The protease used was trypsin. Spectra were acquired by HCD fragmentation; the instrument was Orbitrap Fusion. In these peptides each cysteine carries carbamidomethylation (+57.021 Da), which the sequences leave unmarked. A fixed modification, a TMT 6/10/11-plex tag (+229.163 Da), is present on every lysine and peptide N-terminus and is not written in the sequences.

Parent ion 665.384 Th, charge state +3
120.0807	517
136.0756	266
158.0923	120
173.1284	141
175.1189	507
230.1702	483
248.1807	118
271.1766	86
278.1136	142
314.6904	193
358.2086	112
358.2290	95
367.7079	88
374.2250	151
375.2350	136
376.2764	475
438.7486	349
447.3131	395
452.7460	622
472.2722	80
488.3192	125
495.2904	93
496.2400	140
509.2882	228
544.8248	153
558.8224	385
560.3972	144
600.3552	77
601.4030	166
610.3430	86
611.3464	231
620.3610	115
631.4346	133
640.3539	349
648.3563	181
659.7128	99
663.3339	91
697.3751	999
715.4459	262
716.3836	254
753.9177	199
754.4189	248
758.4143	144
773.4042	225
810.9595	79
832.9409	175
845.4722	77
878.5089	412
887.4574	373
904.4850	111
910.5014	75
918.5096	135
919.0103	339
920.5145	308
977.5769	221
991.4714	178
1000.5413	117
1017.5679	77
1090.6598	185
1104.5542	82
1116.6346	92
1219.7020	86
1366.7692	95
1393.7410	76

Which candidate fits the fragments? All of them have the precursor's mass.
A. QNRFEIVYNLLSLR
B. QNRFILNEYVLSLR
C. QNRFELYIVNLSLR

A, sequence QNRFEIVYNLLSLR.

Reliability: 99%
Peaks accounted for: y1 +R 175.1189 | y3 +SL 375.2350 | y4 +L 488.3192 | y5 +L 601.4030 | y6 +N 715.4459 | y7 +Y 878.5089 | y8 +V 977.5769 | y9 +I 1090.6598 | y10 +E 1219.7020 | y11 +F 1366.7692 | b1 +Q 358.2290 | b2 +N 472.2722 | b3++ +R 314.6904 | b5 +FE 904.4850 | b5++ 452.7460 | b6 +I 1017.5679 | b6++ 509.2882 | b7 +V 1116.6346 | b7++ 558.8224 | b8++ +Y 640.3539 | b9 +N 1393.7410 | b9++ 697.3751 | b10++ +L 753.9177 | y1-NH3 158.0923 | y2-NH3 271.1766 | y3-NH3 358.2086 | b3-NH3 611.3464 | b4-NH3 758.4143 | b5-NH3 887.4574 | b6-NH3 1000.5413 | p-NH3+++ 659.7128 | int. YN 278.1136 | imm F 120.0807 | imm Y 136.0756 | whole tag 230.1702 | b10++ 13C 754.4189